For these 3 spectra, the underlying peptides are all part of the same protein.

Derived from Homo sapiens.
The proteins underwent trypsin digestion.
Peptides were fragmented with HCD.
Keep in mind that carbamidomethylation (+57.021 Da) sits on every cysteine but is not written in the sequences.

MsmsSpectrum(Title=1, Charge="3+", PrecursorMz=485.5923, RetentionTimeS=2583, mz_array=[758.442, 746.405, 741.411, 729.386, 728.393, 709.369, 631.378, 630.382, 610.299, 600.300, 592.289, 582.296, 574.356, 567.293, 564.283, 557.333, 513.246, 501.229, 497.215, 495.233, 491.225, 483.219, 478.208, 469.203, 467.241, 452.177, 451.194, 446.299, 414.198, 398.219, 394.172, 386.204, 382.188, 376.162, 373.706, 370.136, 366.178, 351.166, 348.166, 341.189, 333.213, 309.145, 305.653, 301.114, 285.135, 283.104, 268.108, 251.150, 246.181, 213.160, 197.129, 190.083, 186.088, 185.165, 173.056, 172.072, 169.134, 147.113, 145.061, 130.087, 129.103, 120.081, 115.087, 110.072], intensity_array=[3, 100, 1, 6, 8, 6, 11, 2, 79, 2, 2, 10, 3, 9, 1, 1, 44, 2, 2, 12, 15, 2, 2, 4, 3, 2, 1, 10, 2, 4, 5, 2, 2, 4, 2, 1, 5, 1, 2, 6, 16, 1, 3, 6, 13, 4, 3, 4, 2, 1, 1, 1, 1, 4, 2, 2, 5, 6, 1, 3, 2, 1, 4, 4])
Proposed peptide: FHLDPVN[+0.9840]GQISVK
Match confidence: 0.99
Marked peaks:
- 110.07: immonium H
- 120.08: immonium F
- 129.10: y1-H2O
- 130.09: y1-NH3
- 145.06: int(N[+0.9840]G-CO)
- 147.11: y1
- 169.13: int(PV-CO)
- 173.06: int(N[+0.9840]G)
- 186.09: int(GQ)
- 197.13: int(PV)
- 246.18: y2
- 251.15: int(HL)
- 285.14: b2
- 301.11: int(N[+0.9840]GQ)
- 305.65: b5++
- 333.21: y3
- 366.18: int(HLD)
- 373.71: y7++
- 386.20: int(GQIS)
- 398.22: b3
- 414.20: int(N[+0.9840]GQI)
- 446.30: y4
- 495.23: b4-H2O
- 513.25: b4
- 557.33: y5-NH3
- 574.36: y5
- 592.29: b5-H2O
- 610.30: b5
- 631.38: y6
- 709.37: b6
- 728.39: y7-H2O
- 746.41: y7

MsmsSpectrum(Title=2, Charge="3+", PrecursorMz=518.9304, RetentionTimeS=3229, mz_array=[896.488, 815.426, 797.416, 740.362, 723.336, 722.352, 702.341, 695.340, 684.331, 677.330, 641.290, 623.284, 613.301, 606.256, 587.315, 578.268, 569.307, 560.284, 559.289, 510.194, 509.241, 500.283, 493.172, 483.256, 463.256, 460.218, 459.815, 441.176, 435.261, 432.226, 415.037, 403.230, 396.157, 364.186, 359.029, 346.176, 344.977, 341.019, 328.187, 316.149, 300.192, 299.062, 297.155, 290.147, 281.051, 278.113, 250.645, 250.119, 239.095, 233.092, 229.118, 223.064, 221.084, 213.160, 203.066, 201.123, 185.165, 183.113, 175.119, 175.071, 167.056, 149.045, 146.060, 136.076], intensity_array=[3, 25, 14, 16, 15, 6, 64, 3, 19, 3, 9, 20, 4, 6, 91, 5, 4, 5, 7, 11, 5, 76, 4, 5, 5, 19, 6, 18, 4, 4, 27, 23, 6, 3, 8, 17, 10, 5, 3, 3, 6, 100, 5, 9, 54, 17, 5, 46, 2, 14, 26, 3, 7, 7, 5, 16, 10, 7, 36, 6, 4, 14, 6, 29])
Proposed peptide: NYYSLVLDSPLDR
Match confidence: 0.99
Marked peaks:
- 136.08: immonium Y
- 175.07: int(DS-CO)
- 175.12: y1
- 183.11: int(SL-H2O)
- 185.17: int(LV-CO)
- 201.12: int(SL)
- 203.07: int(DS)
- 213.16: int(LV)
- 229.12: int(LD)
- 250.12: a2
- 250.65: y4++
- 278.11: b2
- 290.15: y2
- 300.19: int(SLV)
- 316.15: int(LDS)
- 328.19: int(VLD)
- 346.18: int(YSL-H2O)
- 364.19: int(YSL)
- 403.23: y3
- 441.18: b3
- 463.26: int(YSLV)
- 483.26: y4-NH3
- 500.28: y4
- 510.19: b4-H2O
- 569.31: y5-H2O
- 587.32: y5
- 613.30: a5
- 623.28: b5-H2O
- 641.29: b5
- 684.33: y6-H2O
- 702.34: y6
- 722.35: b6-H2O
- 723.34: b6-NH3
- 740.36: b6
- 797.42: y7-H2O
- 815.43: y7
- 896.49: y8-H2O

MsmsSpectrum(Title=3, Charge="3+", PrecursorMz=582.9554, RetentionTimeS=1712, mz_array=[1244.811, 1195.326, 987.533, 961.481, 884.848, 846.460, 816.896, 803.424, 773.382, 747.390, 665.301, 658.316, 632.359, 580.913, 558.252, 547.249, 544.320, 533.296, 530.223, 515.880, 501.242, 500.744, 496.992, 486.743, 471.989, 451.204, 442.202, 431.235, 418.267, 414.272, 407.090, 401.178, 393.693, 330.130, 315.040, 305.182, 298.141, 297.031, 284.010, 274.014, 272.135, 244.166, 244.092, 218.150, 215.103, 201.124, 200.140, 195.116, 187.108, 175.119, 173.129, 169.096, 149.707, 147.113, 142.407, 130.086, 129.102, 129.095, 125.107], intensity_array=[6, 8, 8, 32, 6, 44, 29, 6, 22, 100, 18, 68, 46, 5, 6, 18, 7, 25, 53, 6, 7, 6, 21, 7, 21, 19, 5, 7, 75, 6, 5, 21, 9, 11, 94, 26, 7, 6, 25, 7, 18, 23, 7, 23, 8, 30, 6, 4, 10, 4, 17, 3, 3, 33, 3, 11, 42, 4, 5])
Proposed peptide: DREEKQDVDVDLSAK
Match confidence: 0.99
Marked peaks:
- 129.10: y1-H2O
- 130.09: y1-NH3
- 147.11: y1
- 187.11: int(DV-CO)
- 200.14: y2-H2O
- 201.12: y2-NH3
- 215.10: int(DV)
- 218.15: y2
- 244.09: int(QD)
- 272.14: b2
- 305.18: y3
- 330.13: int(DVD)
- 393.69: b6++
- 401.18: b3
- 418.27: y4
- 442.20: b7-H2O++
- 451.20: b7++
- 500.74: b8++
- 501.24: b8++ iso1
- 530.22: b4
- 533.30: y5
- 558.25: b9++
- 632.36: y6
- 658.32: b5
- 665.30: b11++
- 747.39: y7
- 846.46: y8
- 961.48: y9

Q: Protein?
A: Protocadherin alpha-3 (PCDHA3, Q9Y5H8).

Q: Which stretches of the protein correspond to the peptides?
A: FHLDPVNGQISVK (293-305), NYYSLVLDSPLDR (403-415), DREEKQDVDVDLSAK (784-798).

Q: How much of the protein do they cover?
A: 4% coverage, from 41 of 950 residues.